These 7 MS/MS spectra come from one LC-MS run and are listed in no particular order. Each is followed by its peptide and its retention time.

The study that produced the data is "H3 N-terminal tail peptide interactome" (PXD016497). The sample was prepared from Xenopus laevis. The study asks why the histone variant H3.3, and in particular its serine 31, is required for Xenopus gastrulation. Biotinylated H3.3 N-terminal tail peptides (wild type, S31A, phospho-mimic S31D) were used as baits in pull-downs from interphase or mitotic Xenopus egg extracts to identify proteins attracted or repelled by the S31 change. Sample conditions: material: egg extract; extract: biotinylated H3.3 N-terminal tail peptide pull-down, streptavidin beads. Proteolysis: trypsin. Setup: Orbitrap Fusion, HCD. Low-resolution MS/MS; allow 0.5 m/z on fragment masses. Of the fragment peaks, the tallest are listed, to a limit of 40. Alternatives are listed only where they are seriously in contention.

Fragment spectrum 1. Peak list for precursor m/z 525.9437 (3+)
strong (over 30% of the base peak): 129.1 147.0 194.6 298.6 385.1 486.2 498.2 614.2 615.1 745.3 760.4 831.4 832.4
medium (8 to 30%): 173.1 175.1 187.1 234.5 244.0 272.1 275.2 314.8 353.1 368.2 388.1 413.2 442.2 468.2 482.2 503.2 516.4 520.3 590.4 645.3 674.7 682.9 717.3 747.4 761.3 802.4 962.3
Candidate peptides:
* RDLTQMADEQLKK, 99%
Ion assignments:
614.2 b5+
129.1 a1+ or y1-H2O+
831.4 y7+
486.2 b4+
760.4 y6+
832.4 y7+ iso1
615.1 b5+ iso1
147.0 y1+
385.1 b3+
745.3 b6+
194.6 y3++
468.2 b4-H2O+
275.2 y2+
962.3 y8+
520.3 prec-H2O+++
761.3 y6+ iso1
516.4 y4+
272.1 b2+
645.3 y5+
482.2 y8++
244.0 a2+
368.2 b3-NH3+
388.1 y3+
RT (min): 25.2

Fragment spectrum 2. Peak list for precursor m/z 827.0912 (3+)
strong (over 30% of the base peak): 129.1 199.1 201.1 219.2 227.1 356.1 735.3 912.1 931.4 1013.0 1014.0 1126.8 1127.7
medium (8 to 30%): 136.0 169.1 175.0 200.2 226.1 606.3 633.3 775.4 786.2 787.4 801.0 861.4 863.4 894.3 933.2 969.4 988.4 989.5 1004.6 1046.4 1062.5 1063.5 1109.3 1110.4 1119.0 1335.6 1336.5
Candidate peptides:
* IIEVSDTGDTLSSDGKEVLTMLR, 99%
Ion assignments:
199.1 a2+
1013.0 y19++
227.1 b2+
912.1 y17++
356.1 b3+
1126.8 y21++
989.5 y8+
969.4 y18++
801.0 b16-H2O++
861.4 y7+
1335.6 y12+
1336.5 y12+ iso1
1062.5 y20++
175.0 y1+
1046.4 y9+
633.3 y5+
775.4 y14++
RT (min): 93.9

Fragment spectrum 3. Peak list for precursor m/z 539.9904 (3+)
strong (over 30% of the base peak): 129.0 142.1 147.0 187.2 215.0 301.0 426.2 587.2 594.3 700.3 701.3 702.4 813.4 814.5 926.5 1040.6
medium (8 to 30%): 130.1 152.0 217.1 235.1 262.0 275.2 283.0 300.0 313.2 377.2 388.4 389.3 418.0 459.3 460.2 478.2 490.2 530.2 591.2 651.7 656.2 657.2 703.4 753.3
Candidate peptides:
* LTTDFNIILQALKK, 99%
Ion assignments:
813.4 y7+
700.3 y6+
187.2 a2+
702.4 y12++
129.0 y1-H2O+
814.5 y7+ iso1
701.3 y6+ iso1
594.3 y10++
926.5 y8+
215.0 b2+
147.0 y1+
587.2 y5+
1040.6 y9+
651.7 y11++
275.2 y2+
459.3 y4+
388.4 y3+
753.3 y13++
RT (min): 96.8

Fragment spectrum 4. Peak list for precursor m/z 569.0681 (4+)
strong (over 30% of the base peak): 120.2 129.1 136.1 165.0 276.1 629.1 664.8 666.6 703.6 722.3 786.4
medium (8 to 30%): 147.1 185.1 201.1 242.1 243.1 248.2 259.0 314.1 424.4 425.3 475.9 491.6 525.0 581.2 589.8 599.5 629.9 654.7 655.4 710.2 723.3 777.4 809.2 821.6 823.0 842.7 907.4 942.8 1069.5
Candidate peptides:
* FQLAELKDALEQREQLLTK, 99%
Ion assignments:
666.6 y17+++
129.1 y1-H2O+
629.1 y16+++ or y10++
722.3 y12++
120.2 imm. F
786.4 y13++
664.8 y11++
276.1 b2+
907.4 y15++
777.4 y13-H2O++
147.1 y1+
942.8 y16++
248.2 y2+
525.0 y13+++
259.0 b2-NH3+
RT (min): 84.8

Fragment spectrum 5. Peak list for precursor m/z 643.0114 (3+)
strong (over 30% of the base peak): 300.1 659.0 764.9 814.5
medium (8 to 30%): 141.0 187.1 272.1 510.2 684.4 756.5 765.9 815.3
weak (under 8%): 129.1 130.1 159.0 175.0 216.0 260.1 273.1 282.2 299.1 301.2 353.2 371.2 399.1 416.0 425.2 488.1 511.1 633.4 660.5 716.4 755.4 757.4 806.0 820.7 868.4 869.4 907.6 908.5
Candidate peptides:
* LWVPDSPNRGFIELQR, 99%
Ion assignments:
764.9 y13++
659.0 y11++
814.5 y14++
300.1 b2+
272.1 a2+
510.2 y8++ or y13+++
756.5 b13++
907.6 y15++
716.4 y12++
159.0 imm. W
175.0 y1+
282.2 b2-H2O+
371.2 a3+
RT (min): 75.3

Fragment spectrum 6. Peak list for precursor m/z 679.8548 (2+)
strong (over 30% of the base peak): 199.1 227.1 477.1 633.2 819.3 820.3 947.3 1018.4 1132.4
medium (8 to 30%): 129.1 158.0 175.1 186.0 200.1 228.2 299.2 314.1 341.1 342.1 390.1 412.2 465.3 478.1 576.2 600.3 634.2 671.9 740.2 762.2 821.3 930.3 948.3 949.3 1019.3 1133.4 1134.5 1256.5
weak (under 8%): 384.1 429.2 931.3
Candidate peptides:
* LLNAQGEGVSSQR, 99%
Ion assignments:
819.3 y8+
1132.4 y11+
947.3 y9+
199.1 a2+
633.2 y6+
820.3 y8+ iso1
1018.4 y10+
227.1 b2+
477.1 y4+
341.1 b3+
1133.4 y11+ iso1
948.3 y9+ iso1
930.3 y9-NH3+
1019.3 y10+ iso1
634.2 y6+ iso1
762.2 y7+
158.0 y1-NH3+
390.1 y3+
412.2 b4+
478.1 y4+ iso1
175.1 y1+
465.3 y9-H2O++
576.2 y5+
384.1 a4+
931.3 y9-NH3+ iso1
RT (min): 21.0

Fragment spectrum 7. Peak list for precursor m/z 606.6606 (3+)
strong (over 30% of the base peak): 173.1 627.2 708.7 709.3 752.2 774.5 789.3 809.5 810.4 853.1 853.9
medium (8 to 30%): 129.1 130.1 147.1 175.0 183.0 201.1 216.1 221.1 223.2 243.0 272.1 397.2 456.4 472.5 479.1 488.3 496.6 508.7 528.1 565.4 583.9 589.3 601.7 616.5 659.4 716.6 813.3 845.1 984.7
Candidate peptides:
* ISDADWDIIHRVHLK, 99%
Ion assignments:
853.1 y14++
809.5 y13++
173.1 a2+
789.3 y6+
752.2 y12++
201.1 b2+
716.6 y11++
129.1 y1-H2O+
147.1 y1+
508.7 y8++
397.2 y3+
183.0 b2-H2O+
583.9 b10++
RT (min): 57.0